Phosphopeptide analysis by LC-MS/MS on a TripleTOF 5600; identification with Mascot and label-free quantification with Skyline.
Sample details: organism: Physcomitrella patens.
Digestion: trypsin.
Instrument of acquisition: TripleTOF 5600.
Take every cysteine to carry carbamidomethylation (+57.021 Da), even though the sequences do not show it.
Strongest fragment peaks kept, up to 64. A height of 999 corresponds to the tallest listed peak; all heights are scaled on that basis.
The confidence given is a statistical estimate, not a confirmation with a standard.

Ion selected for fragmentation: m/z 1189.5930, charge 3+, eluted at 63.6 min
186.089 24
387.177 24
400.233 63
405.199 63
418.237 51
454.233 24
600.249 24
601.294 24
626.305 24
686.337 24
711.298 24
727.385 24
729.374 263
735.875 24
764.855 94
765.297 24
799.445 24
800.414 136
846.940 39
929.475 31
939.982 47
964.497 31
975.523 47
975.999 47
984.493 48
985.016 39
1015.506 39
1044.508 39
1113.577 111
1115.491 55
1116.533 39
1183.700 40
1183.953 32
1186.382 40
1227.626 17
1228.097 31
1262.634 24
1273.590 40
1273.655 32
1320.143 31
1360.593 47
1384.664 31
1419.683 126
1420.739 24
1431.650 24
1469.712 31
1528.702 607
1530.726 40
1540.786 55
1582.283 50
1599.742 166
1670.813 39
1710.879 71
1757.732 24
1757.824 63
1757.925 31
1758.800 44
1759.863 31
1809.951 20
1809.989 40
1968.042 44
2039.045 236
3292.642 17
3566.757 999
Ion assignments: y3 405.199, y6 729.374, y7 800.414, y8 929.475, y12 1273.590, y14 1431.650, y15 1528.702, y15^2 764.855, y16 1599.742, y17 1670.813, y18 1757.824, y31^2 1384.664, b6 686.337, b7 799.445, b10 1113.577, b12 1227.626, b16 1469.712, b17 1540.786, b19 1710.879, b20 1809.951, b22 1968.042, b22^2 984.493, b23 2039.045, b32^2 1419.683, b19-H2O^2 846.940, b21-H2O^2 939.982, b22-H2O^2 975.523, b22-NH3^2 975.999, precursor 3566.757
Putative IDs:
#1 RSVDDLITNVGGGGGAAVAVSAAPASSAADEAPQVEEK, 90%
Theoretical neutral mass: 3565.7496 Da | Mass error: +2.1 ppm | Backbone bonds with an ion: 17 of 37 | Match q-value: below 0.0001 | Precursor neutral mass: 3565.757 Da | Residues whose order the peaks leave open: R1-L6, T8-V10, G13-A16, V18-A19, A25-S26, S27-D30, P33-V35, E36-K38